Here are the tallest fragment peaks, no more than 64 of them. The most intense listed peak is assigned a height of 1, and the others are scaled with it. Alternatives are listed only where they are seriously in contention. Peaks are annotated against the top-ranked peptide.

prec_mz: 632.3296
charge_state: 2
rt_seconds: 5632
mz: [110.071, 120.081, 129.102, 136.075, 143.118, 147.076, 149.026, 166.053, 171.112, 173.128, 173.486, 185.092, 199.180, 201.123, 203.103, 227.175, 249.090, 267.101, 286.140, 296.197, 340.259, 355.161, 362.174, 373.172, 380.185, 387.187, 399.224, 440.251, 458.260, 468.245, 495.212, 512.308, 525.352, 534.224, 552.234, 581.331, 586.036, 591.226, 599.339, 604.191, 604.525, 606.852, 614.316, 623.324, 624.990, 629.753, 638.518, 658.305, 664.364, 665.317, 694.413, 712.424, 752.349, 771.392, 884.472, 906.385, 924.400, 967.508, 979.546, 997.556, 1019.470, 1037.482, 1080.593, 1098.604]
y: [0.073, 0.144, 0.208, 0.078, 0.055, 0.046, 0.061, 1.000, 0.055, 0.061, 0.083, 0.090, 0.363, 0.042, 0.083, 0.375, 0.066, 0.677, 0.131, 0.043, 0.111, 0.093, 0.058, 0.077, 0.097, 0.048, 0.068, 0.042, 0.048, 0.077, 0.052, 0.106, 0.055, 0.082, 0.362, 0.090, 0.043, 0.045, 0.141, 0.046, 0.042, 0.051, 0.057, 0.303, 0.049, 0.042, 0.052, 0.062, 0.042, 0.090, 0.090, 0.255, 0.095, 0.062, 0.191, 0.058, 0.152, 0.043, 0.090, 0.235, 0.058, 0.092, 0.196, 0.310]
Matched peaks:
166.053	y1
267.101	y2
380.185	y3
495.212	y4
552.234	y5
665.317	y6
752.349	y7
924.400	y9
1037.482	y10
227.175	b2
340.259	b3
512.308	b5
599.339	b6
712.424	b7
884.472	b9
997.556	b10
1098.604	b11
203.103	y2-CH4SO
249.090	y2-H2O
362.174	y3-H2O
534.224	y5-H2O
906.385	y9-H2O
1019.470	y10-H2O
581.331	b6-H2O
694.413	b7-H2O
979.546	b10-H2O
1080.593	b11-H2O
199.180	a2
623.324	parent-H2O²⁺
143.118	int. LG-CO
171.112	int. LG
173.128	int. SI-CO
201.123	int. SI
286.140	int. LGD
373.172	int. LGDS
387.187	int. GDLT
399.224	int. LLGD
Putative peptide: ILLGDSIGDLTM[+15.9949]
Confidence: 99%
Chemical formula: C54H94N12O20S | Calculated monoisotopic mass: 1262.6428 Da | Precursor error: +1.5 ppm | Neutral mass: 1262.645 Da | Residues whose order the peaks leave open: G4-D5

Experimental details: The sample was obtained from Homo sapiens. Experimental condition: run type: fraction series; strain: SK-N-MC expressing HLA-A*02:01; material: cells; health: Ewing sarcoma; treatment: interferon gamma; dose: 100 IU/mL; time: 24 h; extract: HLA class I peptides (bb7.2 immunoprecipitation); fraction: 4. There was no protease digestion in this experiment. Precursors were fragmented using HCD; instrument: Orbitrap Fusion.